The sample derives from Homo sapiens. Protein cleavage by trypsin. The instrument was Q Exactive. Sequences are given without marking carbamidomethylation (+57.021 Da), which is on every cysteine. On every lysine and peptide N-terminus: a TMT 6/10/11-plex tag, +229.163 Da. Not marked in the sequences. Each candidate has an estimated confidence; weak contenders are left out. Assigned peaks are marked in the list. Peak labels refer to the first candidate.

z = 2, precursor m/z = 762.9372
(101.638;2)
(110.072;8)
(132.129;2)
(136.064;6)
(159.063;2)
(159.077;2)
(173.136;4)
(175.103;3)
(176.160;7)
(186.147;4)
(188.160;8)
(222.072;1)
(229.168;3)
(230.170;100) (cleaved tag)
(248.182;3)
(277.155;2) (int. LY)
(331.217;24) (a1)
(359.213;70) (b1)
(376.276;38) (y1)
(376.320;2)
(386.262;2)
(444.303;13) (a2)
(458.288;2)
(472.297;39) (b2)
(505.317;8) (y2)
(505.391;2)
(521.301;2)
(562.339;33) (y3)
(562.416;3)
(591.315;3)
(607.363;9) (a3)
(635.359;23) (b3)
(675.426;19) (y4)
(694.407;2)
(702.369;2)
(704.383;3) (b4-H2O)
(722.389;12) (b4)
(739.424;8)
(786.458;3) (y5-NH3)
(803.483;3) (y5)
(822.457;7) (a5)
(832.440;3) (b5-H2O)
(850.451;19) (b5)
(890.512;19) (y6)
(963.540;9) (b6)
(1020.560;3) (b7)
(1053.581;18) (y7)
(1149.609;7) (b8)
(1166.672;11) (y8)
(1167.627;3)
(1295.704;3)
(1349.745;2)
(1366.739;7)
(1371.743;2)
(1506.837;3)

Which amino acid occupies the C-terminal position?
It is lysine (K).

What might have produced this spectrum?
ELYSQLGEK [firm]

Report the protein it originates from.
Negative elongation factor B (NELFB, Q8WX92), residues 539 to 547.

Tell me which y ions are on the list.
y1, y2, y3, y4, y5, y6, y7 and y8.

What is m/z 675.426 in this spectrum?
At m/z 675.426: y4, corresponding to the last 4 residues (LGEK), charge 1+.

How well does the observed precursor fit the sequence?
The mass error is -0.2 ppm, as the calculated m/z is 762.9373.